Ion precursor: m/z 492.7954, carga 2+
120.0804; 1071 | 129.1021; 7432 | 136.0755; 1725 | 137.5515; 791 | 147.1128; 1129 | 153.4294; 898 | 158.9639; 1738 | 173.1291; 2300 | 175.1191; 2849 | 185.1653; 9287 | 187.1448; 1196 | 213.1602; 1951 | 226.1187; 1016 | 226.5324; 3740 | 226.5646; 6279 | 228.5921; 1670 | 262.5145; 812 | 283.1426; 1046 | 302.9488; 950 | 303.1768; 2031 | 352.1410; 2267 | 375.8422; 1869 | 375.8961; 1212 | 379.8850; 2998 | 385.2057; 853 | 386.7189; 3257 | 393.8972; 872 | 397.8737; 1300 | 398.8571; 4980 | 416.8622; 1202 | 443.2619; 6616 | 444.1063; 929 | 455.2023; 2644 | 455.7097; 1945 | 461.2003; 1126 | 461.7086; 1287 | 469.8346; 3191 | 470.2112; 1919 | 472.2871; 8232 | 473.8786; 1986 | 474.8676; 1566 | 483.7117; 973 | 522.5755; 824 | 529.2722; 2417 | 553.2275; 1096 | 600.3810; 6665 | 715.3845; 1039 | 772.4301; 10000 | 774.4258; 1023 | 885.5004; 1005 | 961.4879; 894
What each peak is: 772.4301 y7, 185.1653 a2, 472.2871 y4, 600.3810 y5, 443.2619 y8²⁺, 386.7189 y7²⁺, 175.1191 y1, 213.1602 b2, 885.5004 y8, 385.2057 b4
Leading candidate: VLGDKPSIR
Confidence: secure, 99%
Error: -0.1 ppm
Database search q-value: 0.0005
Order not fixed by the main ion series: G3-D4, P6-I8

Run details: The biological source of the sample is Fomitopsis pinicola. The peptides result from digestion with trypsin. What were the spectra measured on? Orbitrap Exploris 480.